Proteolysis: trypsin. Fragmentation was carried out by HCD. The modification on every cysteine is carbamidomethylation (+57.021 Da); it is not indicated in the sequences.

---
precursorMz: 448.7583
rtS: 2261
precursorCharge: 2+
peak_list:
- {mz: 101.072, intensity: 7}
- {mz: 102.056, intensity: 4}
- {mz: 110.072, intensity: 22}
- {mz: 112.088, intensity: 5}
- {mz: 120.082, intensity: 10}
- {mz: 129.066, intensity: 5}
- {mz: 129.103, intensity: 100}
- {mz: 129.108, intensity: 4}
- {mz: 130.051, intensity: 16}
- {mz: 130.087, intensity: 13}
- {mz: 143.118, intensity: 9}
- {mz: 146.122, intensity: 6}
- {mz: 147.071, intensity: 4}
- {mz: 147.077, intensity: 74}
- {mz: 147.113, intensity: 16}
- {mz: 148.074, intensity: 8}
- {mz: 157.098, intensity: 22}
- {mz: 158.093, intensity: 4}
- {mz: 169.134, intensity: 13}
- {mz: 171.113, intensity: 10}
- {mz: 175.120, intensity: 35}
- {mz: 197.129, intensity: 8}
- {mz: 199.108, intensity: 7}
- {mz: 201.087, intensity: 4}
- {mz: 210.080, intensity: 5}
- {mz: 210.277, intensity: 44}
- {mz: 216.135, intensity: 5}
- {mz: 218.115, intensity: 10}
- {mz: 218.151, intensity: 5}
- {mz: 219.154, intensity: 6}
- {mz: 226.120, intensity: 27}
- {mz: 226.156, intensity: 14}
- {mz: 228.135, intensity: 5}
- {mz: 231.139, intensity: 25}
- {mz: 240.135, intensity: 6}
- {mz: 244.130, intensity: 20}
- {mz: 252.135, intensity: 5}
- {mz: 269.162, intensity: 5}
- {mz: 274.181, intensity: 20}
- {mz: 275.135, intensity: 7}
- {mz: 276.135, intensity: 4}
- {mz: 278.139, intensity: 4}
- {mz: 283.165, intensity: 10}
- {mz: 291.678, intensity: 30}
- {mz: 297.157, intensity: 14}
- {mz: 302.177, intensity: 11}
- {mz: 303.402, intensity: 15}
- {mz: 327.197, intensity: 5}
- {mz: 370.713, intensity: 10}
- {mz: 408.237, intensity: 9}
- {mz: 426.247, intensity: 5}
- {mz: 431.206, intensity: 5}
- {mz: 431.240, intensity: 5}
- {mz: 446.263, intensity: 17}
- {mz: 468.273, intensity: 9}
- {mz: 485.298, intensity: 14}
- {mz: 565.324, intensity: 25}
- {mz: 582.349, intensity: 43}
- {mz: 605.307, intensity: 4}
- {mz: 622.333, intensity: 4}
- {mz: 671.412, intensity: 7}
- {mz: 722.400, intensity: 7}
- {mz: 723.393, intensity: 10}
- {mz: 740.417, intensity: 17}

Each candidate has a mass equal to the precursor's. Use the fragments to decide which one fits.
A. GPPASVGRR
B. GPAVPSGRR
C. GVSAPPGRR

GVSAPPGRR, labeled C.

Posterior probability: 0.99
Peak identities:
immonium R-NH3: 112.088
a2: 129.103
b2: 157.098
y1-NH3: 158.093
y1: 175.120
a3: 216.135
b3-H2O: 226.120
b3: 244.130
int PPG: 252.135
y5-NH3++: 283.165
y5++: 291.678
b4-H2O: 297.157
y6++: 327.197
y7++: 370.713
int PPGR: 408.237
y4-NH3: 468.273
y4: 485.298
y5-NH3: 565.324
y5: 582.349
b8: 722.400
y7-NH3: 723.393
y7: 740.417